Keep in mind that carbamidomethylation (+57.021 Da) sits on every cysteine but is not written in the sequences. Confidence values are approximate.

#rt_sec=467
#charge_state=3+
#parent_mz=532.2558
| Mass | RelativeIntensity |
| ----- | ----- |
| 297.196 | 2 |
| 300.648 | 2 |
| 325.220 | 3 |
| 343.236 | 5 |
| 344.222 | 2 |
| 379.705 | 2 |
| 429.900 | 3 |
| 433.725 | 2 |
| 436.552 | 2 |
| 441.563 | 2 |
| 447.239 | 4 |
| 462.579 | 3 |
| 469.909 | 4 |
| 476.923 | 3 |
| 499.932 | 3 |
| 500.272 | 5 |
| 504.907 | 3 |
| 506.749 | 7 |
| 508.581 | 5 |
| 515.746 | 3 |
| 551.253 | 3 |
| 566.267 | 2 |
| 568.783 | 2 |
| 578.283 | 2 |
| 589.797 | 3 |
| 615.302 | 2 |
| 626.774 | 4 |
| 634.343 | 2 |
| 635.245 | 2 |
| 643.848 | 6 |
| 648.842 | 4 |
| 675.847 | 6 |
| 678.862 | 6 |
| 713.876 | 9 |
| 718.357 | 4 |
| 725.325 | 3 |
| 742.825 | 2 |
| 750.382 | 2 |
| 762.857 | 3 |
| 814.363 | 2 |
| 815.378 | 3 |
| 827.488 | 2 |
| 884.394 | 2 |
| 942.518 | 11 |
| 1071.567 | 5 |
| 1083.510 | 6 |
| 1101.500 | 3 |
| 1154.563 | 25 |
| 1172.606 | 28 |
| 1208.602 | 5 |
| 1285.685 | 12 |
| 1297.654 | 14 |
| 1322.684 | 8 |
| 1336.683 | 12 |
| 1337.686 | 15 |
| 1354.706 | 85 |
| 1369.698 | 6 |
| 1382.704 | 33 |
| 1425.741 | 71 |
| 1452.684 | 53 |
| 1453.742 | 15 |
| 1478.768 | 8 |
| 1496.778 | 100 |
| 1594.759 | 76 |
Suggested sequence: AAS[+79.9663]LTEDRGRDPVK 0.75; or other 0.25
Observed mass: 1593.746 Da
Fragment annotation: y12-98 = 1354.706, parent = 1594.759, y13-98 = 1425.741, y12 = 1452.684, y10 = 1172.606, b11-98 = 1154.563, y11 = 1285.685, y8 = 942.518, b13-98(2+) = 675.847, y9 = 1071.567, y3 = 343.236, y13(3+) = 508.581, b11(2+) = 626.774, y11-18(2+) = 634.343, y7 = 827.488, b6-18 = 635.245

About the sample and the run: The sample derives from Mus musculus. Sample details: extract: BONCAT-labelled protein enrichment (DBCO beads). Digestion enzyme: trypsin. Instrument = timsTOF Pro.